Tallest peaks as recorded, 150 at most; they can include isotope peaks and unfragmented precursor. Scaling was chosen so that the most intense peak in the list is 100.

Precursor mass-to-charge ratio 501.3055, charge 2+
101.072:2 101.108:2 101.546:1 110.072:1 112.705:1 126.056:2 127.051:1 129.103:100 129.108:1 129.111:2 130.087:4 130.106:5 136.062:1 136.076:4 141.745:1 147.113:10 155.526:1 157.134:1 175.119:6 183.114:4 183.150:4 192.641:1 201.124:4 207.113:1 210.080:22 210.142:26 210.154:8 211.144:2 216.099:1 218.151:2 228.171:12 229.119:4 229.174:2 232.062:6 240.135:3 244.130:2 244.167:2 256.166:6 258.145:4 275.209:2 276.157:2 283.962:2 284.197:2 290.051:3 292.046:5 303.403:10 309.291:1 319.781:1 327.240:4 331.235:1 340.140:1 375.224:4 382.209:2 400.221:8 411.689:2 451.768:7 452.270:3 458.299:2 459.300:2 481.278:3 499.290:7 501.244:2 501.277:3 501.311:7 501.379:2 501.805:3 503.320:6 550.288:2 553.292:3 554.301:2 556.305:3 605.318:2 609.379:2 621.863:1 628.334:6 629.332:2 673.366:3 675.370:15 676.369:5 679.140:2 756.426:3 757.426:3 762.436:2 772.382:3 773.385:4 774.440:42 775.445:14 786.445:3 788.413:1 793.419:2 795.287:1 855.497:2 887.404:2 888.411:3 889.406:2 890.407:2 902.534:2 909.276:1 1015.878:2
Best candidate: VKVGDKVEK
Confidence in the match: 0.99
PTMs: none
Elemental formula: C44H80N12O14
Share of listed intensity explained: 52%
Precursor neutral mass: 1000.596 Da
Assigned peaks:
- 129.10: y1-H2O
- 774.44: y7
- 675.37: y6
- 775.45: y7 isotope
- 228.17: b2
- 147.11: y1
- 400.22: internal KVGD
- 451.77: y8^2+
- 499.29: b5
- 503.32: y4
- 676.37: y6 isotope
- 130.09: y1-NH3
- 258.15: y2-H2O
- 327.24: b3
- 375.22: y3
- 756.43: y7-H2O
- 757.43: y7-H2O isotope
- 452.27: y8^2+ isotope
- 481.28: b5-H2O
- 101.11: imm(K)
- 902.53: y8
- 276.16: y2
- 609.38: b6-H2O
- 855.50: b8
- 229.17: b2 isotope

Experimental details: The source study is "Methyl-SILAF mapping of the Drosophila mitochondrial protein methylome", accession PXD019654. Species: Drosophila melanogaster. The digesting enzyme was trypsin. Fragmentation mode: HCD.